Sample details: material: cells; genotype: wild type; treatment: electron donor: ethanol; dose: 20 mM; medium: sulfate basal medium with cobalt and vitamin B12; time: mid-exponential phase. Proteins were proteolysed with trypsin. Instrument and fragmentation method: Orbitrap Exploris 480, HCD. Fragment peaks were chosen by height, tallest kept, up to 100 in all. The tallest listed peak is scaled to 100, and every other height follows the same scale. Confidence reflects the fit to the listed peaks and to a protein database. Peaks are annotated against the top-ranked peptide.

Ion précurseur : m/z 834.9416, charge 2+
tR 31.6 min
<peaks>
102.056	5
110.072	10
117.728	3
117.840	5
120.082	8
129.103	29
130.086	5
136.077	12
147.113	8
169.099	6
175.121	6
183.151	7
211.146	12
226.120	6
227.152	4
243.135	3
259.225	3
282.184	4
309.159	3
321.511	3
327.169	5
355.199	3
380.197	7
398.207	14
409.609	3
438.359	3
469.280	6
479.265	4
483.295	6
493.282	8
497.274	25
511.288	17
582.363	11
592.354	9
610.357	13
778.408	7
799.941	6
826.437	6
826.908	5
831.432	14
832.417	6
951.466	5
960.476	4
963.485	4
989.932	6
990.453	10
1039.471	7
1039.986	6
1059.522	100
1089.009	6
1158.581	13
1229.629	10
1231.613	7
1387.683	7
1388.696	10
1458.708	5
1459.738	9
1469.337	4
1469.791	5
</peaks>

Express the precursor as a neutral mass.
Subtract 1.00728 from the m/z and multiply the result by 2: 1667.869 Da.

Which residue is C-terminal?
Arginine, symbol R.

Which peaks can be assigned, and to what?
175.121,y1 +R
831.432,y7
1059.522,y9 +PM
1158.581,y10 +V
1229.629,y11 +A
1387.683,y13 +GT
1458.708,y14 +A
778.408,y15²⁺ +P
211.146,b2 +LP
282.184,b3 +A
511.288,b6 +GTA
610.357,b7 +V
493.282,b6-H2O
592.354,b7-H2O
183.151,a2
483.295,a6
582.363,a7
826.437,prec-NH3²⁺
169.099,internal PA
226.120,internal PAG
327.169,internal PAGT
398.207,internal PAGTA
497.274,internal PAGTAV
1388.696,y13 M+1

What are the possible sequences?
1) LPAGTAVPMPMVMTPR - 0.99